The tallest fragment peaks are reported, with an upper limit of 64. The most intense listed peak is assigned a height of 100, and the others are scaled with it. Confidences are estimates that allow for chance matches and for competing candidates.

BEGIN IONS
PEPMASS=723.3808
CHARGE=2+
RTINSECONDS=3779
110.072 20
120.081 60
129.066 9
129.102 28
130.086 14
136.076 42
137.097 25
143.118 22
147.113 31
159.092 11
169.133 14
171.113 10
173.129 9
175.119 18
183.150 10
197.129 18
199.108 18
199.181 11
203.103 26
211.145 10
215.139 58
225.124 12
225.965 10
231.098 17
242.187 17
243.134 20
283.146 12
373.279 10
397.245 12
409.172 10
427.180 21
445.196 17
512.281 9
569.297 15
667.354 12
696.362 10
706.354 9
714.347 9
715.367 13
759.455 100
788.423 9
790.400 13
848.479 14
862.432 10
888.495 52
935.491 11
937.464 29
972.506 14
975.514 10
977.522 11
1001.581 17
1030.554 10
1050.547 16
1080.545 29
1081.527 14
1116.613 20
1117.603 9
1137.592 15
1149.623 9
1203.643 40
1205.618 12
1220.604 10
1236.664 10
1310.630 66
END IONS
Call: ELSDIEPNLFLR [90%]
Mods: none; Molecular formula: C65H104N16O21; Monoisotopic mass: 1444.7562 Da; Error: -6.3 ppm; Bond coverage: 6 of 11; Measured neutral mass: 1444.747 Da; Residues whose order the peaks leave open: E1-L2, P7-L11
Explained peaks: 759.455 is y6, 120.081 is imm. F, 215.139 is a2, 888.495 is y7, 1203.643 is y10, 427.180 is b4-H2O, 243.134 is b2, 1116.613 is y9, 175.119 is y1, 1001.581 is y8, 445.196 is b4, 225.124 is b2-H2O

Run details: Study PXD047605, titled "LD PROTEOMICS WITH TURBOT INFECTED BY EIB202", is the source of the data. The sample was sourced from Scophthalmus maximus. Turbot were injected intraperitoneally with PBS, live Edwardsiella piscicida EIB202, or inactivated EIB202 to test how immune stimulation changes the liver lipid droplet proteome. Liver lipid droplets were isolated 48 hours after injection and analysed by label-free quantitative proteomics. Liver homogenised in sucrose buffer, lipid droplets purified by ultracentrifugation and washing, proteins extracted; 4D label-free LC-MS/MS on Q Exactive HF. Protein cleavage by trypsin. Mass spectrometer: Q Exactive HF. Fragmentation method: HCD.